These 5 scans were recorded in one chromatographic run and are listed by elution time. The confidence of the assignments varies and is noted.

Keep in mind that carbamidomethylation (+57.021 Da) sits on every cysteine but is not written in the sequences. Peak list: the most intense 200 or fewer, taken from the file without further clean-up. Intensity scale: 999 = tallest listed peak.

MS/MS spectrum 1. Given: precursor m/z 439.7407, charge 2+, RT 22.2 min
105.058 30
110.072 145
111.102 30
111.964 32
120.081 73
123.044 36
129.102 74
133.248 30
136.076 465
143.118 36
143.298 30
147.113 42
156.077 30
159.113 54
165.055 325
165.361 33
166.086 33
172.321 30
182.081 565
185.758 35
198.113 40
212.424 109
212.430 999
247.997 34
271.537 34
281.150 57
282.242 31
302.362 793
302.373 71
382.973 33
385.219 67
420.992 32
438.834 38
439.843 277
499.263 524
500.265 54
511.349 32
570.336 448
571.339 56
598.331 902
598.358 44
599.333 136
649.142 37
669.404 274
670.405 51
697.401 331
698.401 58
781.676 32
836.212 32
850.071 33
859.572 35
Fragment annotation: y1 at 182.08, y2 at 281.15, b3 at 385.22, b4 at 499.26, b5 at 598.33, b6 at 697.40, a5 at 570.34, a6 at 669.40, imm Y at 136.08, b4 13C at 500.27, a5 13C at 571.34, b5 13C at 599.33, a6 13C at 670.41, b6 13C at 698.40
Sequence: RLDNVVY
Probability: 0.90
PTMs: none; Calculated monoisotopic mass: 877.4658 Da; Intensity explained: 51%; Taxon: Legionella pneumophila; Observed mass: 877.467 Da

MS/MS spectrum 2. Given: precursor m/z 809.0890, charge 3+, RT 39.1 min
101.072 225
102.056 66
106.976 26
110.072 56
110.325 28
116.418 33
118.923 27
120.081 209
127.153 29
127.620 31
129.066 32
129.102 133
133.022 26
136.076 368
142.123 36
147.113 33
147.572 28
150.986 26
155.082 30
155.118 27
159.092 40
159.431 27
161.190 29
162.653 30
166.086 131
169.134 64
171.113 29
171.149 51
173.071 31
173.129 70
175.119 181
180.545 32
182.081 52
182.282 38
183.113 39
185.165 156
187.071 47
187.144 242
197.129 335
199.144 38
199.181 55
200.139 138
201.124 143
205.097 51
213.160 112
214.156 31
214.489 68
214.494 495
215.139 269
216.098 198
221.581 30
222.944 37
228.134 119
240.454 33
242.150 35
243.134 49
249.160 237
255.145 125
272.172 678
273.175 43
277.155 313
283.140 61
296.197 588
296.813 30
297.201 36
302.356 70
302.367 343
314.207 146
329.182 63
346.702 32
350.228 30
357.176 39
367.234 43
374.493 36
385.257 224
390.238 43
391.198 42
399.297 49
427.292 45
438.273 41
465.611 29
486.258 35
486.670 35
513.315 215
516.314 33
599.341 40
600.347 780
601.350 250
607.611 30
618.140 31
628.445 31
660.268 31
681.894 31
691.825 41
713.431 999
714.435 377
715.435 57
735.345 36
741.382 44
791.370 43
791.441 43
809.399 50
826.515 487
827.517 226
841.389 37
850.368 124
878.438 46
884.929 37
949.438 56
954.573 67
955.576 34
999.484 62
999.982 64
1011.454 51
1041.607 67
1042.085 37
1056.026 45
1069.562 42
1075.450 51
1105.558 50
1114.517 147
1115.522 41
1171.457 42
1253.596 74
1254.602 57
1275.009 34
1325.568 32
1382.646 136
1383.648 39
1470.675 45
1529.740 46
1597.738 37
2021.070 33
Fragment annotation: y1 at 175.12, y2 at 272.17, y3 at 385.26, y4 at 513.32, y5 at 600.35, y6 at 713.43, y7 at 826.52, y8 at 954.57, y9 at 1041.61, y13 at 1529.74, b2 at 215.14, b3 at 314.21, b4 at 427.29, b12 at 1253.60, b13 at 1382.65, b13^2+ at 691.83, b14^2+ at 735.35, b15 at 1597.74, y2-NH3 at 255.15, b2-H2O at 197.13, b3-H2O at 296.20, a2 at 187.14, a4 at 399.30, int. TV-CO at 173.13, int. TV-H2O at 183.11, int. VI-CO at 185.17, int. TV at 201.12, int. VI at 213.16, int. QI-CO at 214.16, int. SQ at 216.10, int. QI at 242.15, int. SQI at 329.18, imm Q at 101.07, imm E at 102.06, imm H at 110.07, y2 13C at 273.18, b3-H2O 13C at 297.20, y5 13C at 601.35, y6 13C at 714.44, y6 13C2 at 715.44, y7 13C at 827.52, y8 13C at 955.58, b12 13C at 1254.60, b13 13C at 1383.65
Sequence: LTVIAASTHDDEESQILSQLPR isolated at M+2
Probability: 0.99
PTMs: none; Calculated monoisotopic mass: 2422.2340 Da; Intensity explained: 59%; Observed mass: 2424.245 Da (M+2 peak)

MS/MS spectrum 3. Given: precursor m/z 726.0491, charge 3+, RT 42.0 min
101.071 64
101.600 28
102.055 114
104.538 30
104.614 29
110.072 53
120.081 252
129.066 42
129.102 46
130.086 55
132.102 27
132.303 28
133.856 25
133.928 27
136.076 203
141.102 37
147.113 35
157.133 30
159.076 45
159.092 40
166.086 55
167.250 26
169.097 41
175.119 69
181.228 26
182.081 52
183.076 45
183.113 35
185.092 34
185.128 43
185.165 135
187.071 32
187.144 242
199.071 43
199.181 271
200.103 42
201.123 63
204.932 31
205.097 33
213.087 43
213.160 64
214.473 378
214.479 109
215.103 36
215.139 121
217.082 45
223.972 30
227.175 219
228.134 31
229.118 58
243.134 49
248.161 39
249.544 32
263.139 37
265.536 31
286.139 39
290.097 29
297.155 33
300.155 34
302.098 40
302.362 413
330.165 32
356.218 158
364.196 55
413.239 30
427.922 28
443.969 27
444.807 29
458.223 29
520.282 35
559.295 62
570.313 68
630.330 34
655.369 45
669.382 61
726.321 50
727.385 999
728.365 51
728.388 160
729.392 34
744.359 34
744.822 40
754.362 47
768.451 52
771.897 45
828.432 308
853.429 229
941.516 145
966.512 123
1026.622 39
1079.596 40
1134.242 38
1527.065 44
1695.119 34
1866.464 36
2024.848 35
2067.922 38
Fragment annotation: y1 at 175.12, y4 at 559.30, y5 at 630.33, y6^2+ at 364.20, y7 at 828.43, y8 at 941.52, b2 at 227.18, b3 at 356.22, b5 at 570.31, b6 at 669.38, b7 at 768.45, a2 at 199.18, int. PAQ at 297.16, int. SEL at 330.17, int. VDVV at 413.24, imm Q at 101.07, imm E at 102.06, imm Y at 136.08
Sequence: ILEVDVVSYSELTPAQQQR isolated at M+1
Probability: 0.99
PTMs: none; Calculated monoisotopic mass: 2174.1219 Da; Intensity explained: 25%; Taxon: Legionella pneumophila; Observed mass: 2175.125 Da (M+1 peak)

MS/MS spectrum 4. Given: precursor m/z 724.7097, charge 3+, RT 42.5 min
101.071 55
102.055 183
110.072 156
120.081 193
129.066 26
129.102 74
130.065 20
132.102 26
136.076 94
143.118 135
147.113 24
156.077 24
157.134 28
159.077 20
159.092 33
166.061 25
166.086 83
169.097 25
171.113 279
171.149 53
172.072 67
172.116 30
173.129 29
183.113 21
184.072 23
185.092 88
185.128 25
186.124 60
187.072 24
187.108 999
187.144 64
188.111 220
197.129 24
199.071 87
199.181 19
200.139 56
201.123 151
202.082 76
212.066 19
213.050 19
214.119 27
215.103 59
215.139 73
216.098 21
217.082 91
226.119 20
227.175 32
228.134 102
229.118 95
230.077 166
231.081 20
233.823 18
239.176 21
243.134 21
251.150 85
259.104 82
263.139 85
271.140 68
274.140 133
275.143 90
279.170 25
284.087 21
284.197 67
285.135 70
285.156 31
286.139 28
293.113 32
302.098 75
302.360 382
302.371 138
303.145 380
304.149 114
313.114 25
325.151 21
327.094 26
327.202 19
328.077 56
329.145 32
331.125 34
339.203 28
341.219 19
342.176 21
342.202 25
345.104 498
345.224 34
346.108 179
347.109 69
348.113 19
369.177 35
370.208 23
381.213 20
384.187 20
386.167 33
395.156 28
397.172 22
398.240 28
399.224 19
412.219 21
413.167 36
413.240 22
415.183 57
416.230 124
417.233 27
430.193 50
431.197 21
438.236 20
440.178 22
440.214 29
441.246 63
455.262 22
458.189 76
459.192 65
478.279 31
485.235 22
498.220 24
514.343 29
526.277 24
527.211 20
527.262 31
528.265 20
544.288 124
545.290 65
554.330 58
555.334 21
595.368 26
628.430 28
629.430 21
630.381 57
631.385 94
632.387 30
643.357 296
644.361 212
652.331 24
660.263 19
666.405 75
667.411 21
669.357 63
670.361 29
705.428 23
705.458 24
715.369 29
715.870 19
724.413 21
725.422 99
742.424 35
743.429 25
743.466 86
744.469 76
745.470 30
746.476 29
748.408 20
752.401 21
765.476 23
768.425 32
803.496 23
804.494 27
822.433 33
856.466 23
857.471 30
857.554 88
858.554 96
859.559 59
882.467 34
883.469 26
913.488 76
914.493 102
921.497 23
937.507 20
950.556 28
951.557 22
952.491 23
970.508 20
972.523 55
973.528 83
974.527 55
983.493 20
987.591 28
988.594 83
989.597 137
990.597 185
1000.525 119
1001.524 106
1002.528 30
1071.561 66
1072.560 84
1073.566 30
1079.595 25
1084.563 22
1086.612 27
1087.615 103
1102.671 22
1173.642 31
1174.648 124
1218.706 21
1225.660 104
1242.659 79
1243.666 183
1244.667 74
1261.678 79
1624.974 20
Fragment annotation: no ion series assigned
Sequence: unidentified
Observed mass: 2171.107 Da

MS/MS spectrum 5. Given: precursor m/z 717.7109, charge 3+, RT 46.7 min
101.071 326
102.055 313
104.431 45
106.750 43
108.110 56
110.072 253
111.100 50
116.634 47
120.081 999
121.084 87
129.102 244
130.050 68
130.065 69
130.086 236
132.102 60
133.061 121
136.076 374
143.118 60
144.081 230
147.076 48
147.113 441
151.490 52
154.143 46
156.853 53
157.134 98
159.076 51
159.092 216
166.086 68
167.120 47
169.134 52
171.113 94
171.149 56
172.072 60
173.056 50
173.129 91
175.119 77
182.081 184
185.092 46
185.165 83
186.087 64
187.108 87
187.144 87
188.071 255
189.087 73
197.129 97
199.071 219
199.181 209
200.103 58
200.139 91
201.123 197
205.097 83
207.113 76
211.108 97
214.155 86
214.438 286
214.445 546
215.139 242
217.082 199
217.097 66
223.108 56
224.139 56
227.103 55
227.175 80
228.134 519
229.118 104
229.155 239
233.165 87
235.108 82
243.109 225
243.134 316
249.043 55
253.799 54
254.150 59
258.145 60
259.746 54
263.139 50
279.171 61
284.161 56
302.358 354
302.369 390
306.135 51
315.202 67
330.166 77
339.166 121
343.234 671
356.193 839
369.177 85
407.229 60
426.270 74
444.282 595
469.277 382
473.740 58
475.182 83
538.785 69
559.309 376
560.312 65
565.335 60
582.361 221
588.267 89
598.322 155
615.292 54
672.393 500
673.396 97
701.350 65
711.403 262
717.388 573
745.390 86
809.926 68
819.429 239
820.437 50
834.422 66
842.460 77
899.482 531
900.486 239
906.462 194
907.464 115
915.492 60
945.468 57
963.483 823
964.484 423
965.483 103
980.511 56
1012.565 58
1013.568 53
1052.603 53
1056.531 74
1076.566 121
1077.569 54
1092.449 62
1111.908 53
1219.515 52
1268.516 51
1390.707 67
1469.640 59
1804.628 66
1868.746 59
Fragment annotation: y1 at 147.11, y3 at 343.23, y4 at 444.28, y5 at 559.31, y6 at 672.39, y7 at 819.43, y8 at 906.46, y9 at 963.48, y10 at 1076.57, y10^2+ at 538.79, b2 at 228.13, b3 at 356.19, b4 at 469.28, b5 at 582.36, b6 at 711.40, y1-H2O at 129.10, y1-NH3 at 130.09, y2-NH3 at 229.16, y4-H2O at 426.27, y8-CH4SO at 842.46, y9-CH4SO at 899.48, y9-H2O at 945.47, y10-CH4SO at 1012.57, b2-NH3 at 211.11, b3-NH3 at 339.17, b5-NH3 at 565.34, b9-H2O at 1056.53, a2 at 200.14, int. LG-CO at 143.12, int. PV-CO at 169.13, int. LG at 171.11, int. SE-CO at 189.09, int. PV at 197.13, int. SE-H2O at 199.07, int. II-CO at 199.18, int. ID-CO at 201.12, int. FS-CO at 207.11, int. IE-CO at 215.14, int. SE at 217.08, int. FS-H2O at 217.10, int. II at 227.18, int. ID at 229.12, int. FS at 235.11, int. NQ at 243.11, int. IE at 243.13, int. LGS at 258.15, int. SEL at 330.17, imm Q at 101.07, imm E at 102.06, imm F at 120.08, imm F 13C at 121.08, y5 13C at 560.31, y6 13C at 673.40, y7 13C at 820.44, y9-CH4SO 13C at 900.49, y8 13C at 907.46, y9 13C at 964.48, y9 13C2 at 965.48, y10-CH4SO 13C at 1013.57, y10 13C at 1077.57
Sequence: LNQIIEFSELGSM[Oxidation]IDTPVK isolated at M+1
Probability: 0.99
PTMs: oxidation on M13; Calculated monoisotopic mass: 2149.0977 Da; Intensity explained: 63%; Observed mass: 2150.111 Da (M+1 peak)

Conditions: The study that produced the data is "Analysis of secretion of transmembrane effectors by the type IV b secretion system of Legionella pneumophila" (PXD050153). The sample is from Legionella pneumophila. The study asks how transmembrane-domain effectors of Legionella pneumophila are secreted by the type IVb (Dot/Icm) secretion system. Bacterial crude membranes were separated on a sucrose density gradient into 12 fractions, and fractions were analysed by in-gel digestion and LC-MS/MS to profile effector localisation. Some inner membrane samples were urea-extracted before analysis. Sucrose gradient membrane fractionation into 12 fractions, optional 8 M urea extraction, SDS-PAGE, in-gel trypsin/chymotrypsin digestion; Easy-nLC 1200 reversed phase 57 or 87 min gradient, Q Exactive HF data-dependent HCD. Proteins were proteolysed with trypsin. The technique used to fragment the peptides was HCD.